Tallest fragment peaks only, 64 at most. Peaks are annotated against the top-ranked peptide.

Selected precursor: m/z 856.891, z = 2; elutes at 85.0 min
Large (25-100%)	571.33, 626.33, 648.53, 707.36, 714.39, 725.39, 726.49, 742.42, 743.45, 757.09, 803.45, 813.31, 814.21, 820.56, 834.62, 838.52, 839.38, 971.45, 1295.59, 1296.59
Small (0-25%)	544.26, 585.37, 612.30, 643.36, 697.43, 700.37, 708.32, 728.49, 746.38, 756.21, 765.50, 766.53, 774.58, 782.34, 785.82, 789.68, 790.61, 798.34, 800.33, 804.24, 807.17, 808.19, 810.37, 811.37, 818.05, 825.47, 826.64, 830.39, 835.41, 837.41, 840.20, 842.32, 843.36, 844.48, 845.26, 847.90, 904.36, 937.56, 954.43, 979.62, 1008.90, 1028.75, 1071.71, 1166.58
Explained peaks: y5 (544.26); b6-NH3 (612.30); y6 (643.36); y12^2+ (648.53); y7 (714.39); b7-NH3 (725.39); b7-NH3 13C (726.49); y13^2+ (728.49); b7 (742.42); y14^2+ (757.09); y15^2+ (800.33); y8 (843.36); prec-H2O^2+ (847.90); y9-NH3 (954.43); y9 (971.45); y12 (1295.59); y12 13C (1296.59)
Potential peptides:
1. ISGC[+57.0215]PNIQEAVEGAMH, secure
Elemental formula: C70H113N21O25S2
Calculated mass: 1711.7658 Da
Bonds covered: 9 of 15
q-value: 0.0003
Termini: one end was not made by the enzyme
Residues the ladder does not order: P5-I7, E12-H16

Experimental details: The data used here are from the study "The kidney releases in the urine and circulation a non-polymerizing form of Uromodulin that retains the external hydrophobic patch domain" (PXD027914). The sample material stems from Homo sapiens. Conditions of this sample: method: Orbitrap Fusion Lumos, chymotrypsin digest, CID. The proteins had been digested by chymotrypsin. The data were collected using CID fragmentation. Expect fragment mass errors of up to 0.5 m/z.